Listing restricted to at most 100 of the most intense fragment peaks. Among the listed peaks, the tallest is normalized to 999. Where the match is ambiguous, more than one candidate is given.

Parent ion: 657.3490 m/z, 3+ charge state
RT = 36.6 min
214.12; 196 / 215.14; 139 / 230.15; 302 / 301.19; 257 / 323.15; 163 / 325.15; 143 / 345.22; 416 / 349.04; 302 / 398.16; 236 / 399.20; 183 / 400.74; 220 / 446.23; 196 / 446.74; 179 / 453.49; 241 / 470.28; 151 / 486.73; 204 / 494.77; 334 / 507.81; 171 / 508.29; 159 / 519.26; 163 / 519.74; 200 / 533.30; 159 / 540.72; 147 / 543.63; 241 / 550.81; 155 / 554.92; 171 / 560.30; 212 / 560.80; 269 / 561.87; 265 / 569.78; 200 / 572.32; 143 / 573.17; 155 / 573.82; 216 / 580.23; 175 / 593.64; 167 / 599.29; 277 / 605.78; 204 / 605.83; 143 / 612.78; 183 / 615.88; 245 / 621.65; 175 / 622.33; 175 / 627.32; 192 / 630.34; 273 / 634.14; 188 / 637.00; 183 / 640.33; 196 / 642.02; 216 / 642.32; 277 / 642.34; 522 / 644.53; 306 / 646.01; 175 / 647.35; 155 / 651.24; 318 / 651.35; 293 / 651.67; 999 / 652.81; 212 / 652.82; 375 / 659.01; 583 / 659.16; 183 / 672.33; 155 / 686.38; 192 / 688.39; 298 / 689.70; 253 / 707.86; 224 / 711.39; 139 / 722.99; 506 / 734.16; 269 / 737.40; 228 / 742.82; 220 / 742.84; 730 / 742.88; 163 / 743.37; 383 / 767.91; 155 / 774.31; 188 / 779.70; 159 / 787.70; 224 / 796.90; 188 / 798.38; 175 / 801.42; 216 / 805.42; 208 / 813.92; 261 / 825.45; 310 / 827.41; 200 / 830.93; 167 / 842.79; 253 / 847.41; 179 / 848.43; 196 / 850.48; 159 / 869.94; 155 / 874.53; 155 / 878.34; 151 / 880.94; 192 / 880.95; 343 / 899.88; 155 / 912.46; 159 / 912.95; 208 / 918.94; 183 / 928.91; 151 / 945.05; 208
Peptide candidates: unidentified
Observed mass: 1969.025 Da

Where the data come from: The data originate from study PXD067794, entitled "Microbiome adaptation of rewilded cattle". The specimen is from Bos taurus. Sample conditions: material: feces; setting: rewilded free-ranging herd, forest and coastal foraging; extract: microbial cell protein, in-gel tryptic digest. Protease: trypsin. The spectra were recorded on timsTOF Pro.